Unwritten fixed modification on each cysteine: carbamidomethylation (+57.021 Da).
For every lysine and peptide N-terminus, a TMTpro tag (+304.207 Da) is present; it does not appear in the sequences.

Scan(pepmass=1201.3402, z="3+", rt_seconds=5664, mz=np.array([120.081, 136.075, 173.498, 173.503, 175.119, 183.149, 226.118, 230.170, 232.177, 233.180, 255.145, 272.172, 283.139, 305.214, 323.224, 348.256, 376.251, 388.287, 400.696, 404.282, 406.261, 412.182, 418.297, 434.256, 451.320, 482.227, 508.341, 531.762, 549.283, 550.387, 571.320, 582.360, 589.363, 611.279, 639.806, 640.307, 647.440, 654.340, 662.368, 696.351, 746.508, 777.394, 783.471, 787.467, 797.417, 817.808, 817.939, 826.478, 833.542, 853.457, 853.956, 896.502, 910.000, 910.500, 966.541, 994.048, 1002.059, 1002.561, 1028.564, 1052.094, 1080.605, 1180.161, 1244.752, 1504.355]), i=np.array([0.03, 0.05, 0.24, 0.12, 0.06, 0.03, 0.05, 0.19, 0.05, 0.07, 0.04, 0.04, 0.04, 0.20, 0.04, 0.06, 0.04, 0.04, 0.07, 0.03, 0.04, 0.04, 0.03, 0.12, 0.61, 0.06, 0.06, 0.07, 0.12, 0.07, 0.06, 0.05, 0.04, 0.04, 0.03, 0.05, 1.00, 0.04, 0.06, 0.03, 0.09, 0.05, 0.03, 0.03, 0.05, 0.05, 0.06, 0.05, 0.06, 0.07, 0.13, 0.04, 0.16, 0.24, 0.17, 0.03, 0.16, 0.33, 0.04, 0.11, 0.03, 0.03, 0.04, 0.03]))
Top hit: EDVEYRPLTLNALLAVGPGAGEAQSVPVK, very likely
Mods: only the fixed ones | Intensity explained: 62% | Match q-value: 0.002 | Source protein: Plexin-B1 (Plxnb1, D3ZDX5) | Residues: 1728-1756 | Taxon: Rattus norvegicus
Identified fragments: Imm-Y 136.075; int(PGA) 226.118; int(GPGA) 283.139; whole tag 305.214; a1 406.261; int(PGAGE) 412.182; b1 434.256; y1 451.320; b2 549.283; y2 550.387; y3 647.440; y4 746.508; b4 777.394; b11++ 817.939; y5 833.542; b12++ 853.457; b12++ iso1 853.956; b13++ 910.000; b13++ iso1 910.500; b14++ 966.541; b15++ 1002.059; b15++ iso1 1002.561

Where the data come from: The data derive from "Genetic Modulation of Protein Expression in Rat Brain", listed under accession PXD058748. The sample was prepared from Rattus norvegicus. Recorded for this sample: material: whole brain. Digest: trypsin. Spectra from Orbitrap Fusion, fragmentation method HCD.